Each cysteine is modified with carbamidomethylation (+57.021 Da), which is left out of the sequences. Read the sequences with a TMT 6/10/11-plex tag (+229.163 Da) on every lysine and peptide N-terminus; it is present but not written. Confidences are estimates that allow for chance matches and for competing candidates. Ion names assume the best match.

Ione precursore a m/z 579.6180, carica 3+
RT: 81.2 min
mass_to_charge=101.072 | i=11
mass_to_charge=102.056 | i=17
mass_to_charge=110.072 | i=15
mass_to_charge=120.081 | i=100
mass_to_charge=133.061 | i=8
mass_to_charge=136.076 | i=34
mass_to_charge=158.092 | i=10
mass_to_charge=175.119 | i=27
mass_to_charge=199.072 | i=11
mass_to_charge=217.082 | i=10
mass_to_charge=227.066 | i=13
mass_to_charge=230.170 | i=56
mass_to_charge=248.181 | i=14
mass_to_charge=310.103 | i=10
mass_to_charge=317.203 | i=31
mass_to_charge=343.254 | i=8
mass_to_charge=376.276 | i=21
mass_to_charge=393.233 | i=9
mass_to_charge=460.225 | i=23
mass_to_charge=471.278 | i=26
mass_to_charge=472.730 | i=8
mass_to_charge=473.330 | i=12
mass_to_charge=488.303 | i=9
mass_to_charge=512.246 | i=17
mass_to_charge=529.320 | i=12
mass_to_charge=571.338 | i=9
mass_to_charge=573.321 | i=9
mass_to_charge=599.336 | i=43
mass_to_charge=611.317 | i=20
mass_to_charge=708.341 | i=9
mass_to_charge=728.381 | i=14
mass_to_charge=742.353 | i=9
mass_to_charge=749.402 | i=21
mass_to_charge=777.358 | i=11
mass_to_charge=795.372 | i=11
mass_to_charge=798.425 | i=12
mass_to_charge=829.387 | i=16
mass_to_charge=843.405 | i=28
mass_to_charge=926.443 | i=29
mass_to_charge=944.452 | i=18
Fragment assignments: 175.119: y(1) +R | 512.246: y(4) +SYS | 611.317: y(5) +V | 742.353: y(6) +M | 829.387: y(7) +S | 460.225: b(2) +DD | 708.341: b(4) +FT | 795.372: b(5) +S | 158.092: y(1)-17 | 777.358: b(5)-18 | 317.203: a(1) | 120.081: F immonium | 136.076: Y immonium | 230.170: tag ion
Sequences that fit:
#1 DDFTSLSMVSYSR (confidence 99%)
Modified residues: only the fixed ones
Elemental formula: C72[13C]4H118N17[15N]O26S
Calculated mass: 1735.8290 Da
Mass error: +1.8 ppm
Matched intensity: 48%
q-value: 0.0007
From protein: Vitamin D-binding protein (GC, A0ABI7XRM3)
Organism: Felis catus
Measured neutral mass: 1735.832 Da

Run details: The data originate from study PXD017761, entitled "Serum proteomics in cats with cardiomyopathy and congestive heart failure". The sample derives from Felis catus. Recorded for this sample: material: serum. The digest was prepared with trypsin. Run on Q Exactive.